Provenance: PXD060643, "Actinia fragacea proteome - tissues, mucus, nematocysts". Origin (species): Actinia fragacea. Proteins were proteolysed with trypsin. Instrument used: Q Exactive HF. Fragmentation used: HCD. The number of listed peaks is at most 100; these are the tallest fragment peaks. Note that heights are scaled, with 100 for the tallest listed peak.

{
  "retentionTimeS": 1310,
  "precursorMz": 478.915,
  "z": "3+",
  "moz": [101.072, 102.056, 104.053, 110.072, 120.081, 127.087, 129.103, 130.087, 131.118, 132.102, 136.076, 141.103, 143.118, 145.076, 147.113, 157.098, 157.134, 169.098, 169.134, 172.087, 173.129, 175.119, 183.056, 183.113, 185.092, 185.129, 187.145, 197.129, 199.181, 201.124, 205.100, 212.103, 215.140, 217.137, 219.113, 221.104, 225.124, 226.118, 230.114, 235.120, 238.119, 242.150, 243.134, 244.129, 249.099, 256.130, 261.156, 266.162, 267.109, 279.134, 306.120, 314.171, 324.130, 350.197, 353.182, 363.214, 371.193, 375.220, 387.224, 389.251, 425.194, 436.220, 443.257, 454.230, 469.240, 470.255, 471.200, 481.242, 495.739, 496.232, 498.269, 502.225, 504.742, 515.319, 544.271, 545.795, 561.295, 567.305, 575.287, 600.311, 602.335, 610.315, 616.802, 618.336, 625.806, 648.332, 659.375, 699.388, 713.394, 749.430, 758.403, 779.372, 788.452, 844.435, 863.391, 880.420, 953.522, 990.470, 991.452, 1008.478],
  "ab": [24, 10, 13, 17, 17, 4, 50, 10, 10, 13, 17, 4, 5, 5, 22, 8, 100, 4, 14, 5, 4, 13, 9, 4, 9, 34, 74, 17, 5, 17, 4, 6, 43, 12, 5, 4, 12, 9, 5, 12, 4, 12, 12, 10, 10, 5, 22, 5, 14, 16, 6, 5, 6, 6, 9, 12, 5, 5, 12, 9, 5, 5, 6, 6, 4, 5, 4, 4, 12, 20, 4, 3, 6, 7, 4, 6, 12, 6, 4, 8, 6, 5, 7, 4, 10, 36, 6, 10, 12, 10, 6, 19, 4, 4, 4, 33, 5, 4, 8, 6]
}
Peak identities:
mz,ion
147.113,y1
261.156,y2
389.251,y3
561.295,y5
648.332,y6
779.372,y7
880.420,y8
1008.478,y9
504.742,y9^2+
625.806,y11^2+
185.129,b2
314.171,b3
129.103,y1-H2O
130.087,y1-NH3
244.129,y2-NH3
544.271,y5-NH3
863.391,y8-NH3
990.470,y9-H2O
991.452,y9-NH3
495.739,y9-H2O^2+
496.232,y9-NH3^2+
616.802,y11-H2O^2+
157.134,a2
353.182,int ELQ-H2O
371.193,int ELQ
101.072,immonium Q
102.056,immonium E
104.053,immonium M
Suggested sequence: ALELQTMSGDKNK
Estimated confidence: near certain
PTMs: none; Chemical formula: C59H103N17O22S; Calculated mass: 1433.7184 Da; Matched intensity: 43%; Bonds covered: 10 of 12; Measured neutral mass: 1433.723 Da; Order not shown by the fragments: A1-L2, G9-D10